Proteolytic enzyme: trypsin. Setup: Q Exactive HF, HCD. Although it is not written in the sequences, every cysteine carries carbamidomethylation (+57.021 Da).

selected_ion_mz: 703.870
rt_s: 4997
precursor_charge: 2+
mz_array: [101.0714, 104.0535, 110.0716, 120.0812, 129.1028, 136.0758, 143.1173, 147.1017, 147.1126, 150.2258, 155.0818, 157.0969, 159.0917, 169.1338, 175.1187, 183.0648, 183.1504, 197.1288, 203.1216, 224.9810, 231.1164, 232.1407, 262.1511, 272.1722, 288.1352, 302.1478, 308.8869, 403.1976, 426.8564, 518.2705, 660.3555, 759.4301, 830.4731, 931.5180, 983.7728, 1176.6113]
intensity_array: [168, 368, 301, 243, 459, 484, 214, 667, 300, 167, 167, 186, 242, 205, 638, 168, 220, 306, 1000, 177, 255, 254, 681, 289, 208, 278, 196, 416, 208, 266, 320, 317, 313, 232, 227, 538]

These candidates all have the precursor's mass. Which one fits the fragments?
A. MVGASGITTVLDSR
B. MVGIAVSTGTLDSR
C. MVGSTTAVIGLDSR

The answer is MVGSTTAVIGLDSR, option C. How many b and y ions match? 5 for A, 5 for B and 9 for C.

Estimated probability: 99%
Peaks accounted for:
- y1, 175.1187
- y2, 262.1511
- y6, 660.3555
- y7, 759.4301
- y8, 830.4731
- y9, 931.5180
- y12, 1176.6113
- b2, 231.1164
- b3, 288.1352
- a2, 203.1216
- internal VG-CO, 129.1028
- internal VG, 157.0969
- immonium M, 104.0535